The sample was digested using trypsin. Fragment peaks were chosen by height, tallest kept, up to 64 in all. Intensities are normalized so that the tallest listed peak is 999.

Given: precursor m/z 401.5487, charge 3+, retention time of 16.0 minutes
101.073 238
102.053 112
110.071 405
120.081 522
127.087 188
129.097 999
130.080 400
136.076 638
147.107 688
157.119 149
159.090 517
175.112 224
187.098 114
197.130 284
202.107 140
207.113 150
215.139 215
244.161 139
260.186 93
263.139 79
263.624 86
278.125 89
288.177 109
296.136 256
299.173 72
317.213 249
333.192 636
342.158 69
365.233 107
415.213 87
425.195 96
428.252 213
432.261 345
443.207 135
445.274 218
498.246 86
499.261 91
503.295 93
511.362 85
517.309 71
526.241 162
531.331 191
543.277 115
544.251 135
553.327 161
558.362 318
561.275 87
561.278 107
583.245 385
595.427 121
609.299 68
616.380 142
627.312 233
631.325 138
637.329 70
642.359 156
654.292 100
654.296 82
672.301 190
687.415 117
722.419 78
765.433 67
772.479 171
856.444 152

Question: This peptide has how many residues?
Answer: 10 amino acid residues.

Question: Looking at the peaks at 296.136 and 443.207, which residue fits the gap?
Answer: With a residue mass of 147.068, phenylalanine (F) matches the gap of 147.071.

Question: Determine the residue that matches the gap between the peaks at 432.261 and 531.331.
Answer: The peaks are 99.070 apart, matching valine (V) with residue mass 99.068.

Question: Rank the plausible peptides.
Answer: TGHFTQVVWK [near certain, 99%]

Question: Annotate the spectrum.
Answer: 101.073 Q immonium; 110.071 H immonium; 120.081 F immonium; 159.090 W immonium; 263.624 b5-H2O++; 278.125 b3-H2O; 296.136 b3; 333.192 y2; 342.158 internal-GHF; 425.195 b4-H2O; 428.252 internal-TQVV; 432.261 y3; 443.207 b4; 526.241 b5-H2O; 531.331 y4; 544.251 b5; 642.359 y5-NH3; 654.296 b6-H2O

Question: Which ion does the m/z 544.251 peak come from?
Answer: m/z 544.251 represents b5, namely the first 5 residues (TGHFT), charge 1+.